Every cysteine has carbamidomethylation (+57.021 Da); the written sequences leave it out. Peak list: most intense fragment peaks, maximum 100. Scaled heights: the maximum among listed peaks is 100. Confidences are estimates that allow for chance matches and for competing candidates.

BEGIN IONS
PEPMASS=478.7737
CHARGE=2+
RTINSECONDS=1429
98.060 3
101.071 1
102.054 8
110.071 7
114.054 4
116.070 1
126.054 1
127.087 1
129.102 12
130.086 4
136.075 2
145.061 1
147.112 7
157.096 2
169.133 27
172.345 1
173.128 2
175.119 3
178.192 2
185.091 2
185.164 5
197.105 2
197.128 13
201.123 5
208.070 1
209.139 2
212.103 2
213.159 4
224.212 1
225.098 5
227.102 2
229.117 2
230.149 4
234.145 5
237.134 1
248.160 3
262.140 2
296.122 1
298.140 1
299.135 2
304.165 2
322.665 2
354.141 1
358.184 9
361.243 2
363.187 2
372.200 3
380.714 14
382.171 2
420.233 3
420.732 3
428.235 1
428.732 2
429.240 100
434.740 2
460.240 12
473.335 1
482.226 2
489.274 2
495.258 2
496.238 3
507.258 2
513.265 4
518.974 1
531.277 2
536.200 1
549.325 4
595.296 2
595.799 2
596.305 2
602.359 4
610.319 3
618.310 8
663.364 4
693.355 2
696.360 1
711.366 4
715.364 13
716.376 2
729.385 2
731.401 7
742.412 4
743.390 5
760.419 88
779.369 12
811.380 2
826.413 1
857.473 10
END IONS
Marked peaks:
- y8(2+), 429.240
- y7, 760.419
- a2, 169.133
- y7(2+), 380.714
- b2, 197.128
- y1-H2O, 129.102
- y8, 857.473
- y1, 147.112
- y7-NH3, 743.390
- y7-H2O, 742.412
- y1-NH3, 130.086
- internal PNSTL, 513.265
- y2-H2O, 230.149
- y6, 663.364
- y5, 549.325
- internal PPNSTL, 610.319
- y2, 248.160
- y8-NH3(2+), 420.732
- y7-NH3(2+), 372.200
- y8-H2O(2+), 420.233
- b6, 596.305
- internal PN, 212.103
- internal PNS, 299.135
- y3, 361.243
- b5, 495.258
Best candidate: VPPNSTLTK
Confidence: confident
Modifications: none
Theoretical neutral mass: 955.5338 Da
Precursor error: -1.0 ppm
Intensity explained: 63%
Cleavages seen: 8 of 8
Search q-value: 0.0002
Organism: Homo sapiens
Measured neutral mass: 955.533 Da
Residues whose order the peaks leave open: none

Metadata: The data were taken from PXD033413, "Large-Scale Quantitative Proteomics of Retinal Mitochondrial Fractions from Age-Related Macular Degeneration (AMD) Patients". Species sampled: Homo sapiens. The sample: material: retinal pigment epithelium, organelle-enriched fraction; clinical group: no AMD (Minnesota Grading System stage 1). Cleaved with trypsin. The instrument in this experiment was Orbitrap Fusion Lumos.